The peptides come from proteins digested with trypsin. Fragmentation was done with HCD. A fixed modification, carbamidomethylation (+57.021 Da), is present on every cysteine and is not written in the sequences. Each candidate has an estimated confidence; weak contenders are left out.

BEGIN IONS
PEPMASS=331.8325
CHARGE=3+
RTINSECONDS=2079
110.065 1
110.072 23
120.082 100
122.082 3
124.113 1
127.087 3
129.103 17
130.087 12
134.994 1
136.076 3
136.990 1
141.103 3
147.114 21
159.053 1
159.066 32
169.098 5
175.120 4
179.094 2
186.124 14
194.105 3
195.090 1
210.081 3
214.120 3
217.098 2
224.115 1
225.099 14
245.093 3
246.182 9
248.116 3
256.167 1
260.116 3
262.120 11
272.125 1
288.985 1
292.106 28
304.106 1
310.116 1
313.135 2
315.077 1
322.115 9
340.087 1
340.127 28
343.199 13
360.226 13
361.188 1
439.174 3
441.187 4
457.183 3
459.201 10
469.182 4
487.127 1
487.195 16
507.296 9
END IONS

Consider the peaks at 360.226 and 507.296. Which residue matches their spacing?
With a residue mass of 147.068, phenylalanine (F) matches the gap of 147.070.

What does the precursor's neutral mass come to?
Using (m/z − 1.00728) × 3, the mass is 992.476 Da.

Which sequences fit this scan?
#1 HSDFFNVK: 99%

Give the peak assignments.
mz,ion
120.082,immonium F
340.127,b3
110.072,immonium H
147.114,y1
129.103,y1-H2O
487.195,b4
186.124,internal NV-CO
225.099,b2
360.226,y3
343.199,y3-NH3
130.087,y1-NH3
262.120,internal FN
459.201,a4
322.115,b3-H2O
246.182,y2
507.296,y4
469.182,b4-H2O
214.120,internal NV
361.188,internal FNV

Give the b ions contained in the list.
b2, b3 and b4.